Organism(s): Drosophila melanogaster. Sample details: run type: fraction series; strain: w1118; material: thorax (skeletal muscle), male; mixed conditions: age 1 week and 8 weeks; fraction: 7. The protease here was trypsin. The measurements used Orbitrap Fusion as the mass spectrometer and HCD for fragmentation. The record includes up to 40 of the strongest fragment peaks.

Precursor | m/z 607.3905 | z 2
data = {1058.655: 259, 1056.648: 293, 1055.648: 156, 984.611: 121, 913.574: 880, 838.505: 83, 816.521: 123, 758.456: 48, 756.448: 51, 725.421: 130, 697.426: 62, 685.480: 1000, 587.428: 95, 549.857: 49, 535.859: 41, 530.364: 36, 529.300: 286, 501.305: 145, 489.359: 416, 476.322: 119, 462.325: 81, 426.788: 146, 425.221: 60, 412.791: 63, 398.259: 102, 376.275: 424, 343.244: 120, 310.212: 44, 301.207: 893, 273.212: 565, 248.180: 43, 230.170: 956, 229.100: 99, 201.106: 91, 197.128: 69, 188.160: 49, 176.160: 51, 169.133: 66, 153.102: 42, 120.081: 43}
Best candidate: (tmt)-APMPVLK(tmt) (high)
Modified residues: a TMT 6/10/11-plex tag on the N-terminus and a TMT 6/10/11-plex tag on K7
Chemical formula: C51[13C]8H102N10[15N]2O12S
Theoretical neutral mass: 1212.7670 Da
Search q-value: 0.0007
Fragment annotation: 169.13 = internal PV-CO; 197.13 = internal PV; 201.11 = internal PM-CO; 229.10 = internal PM; 230.17 = cleaved tag; 273.21 = a1; 301.21 = b1; 310.21 = internal PVL; 343.24 = y4²⁺; 376.28 = y1; 398.26 = b2; 425.22 = internal PMPV; 489.36 = y2; 501.31 = a3; 529.30 = b3; 685.48 = y4; 697.43 = a5; 725.42 = b5; 816.52 = y5; 838.51 = b6; 913.57 = y6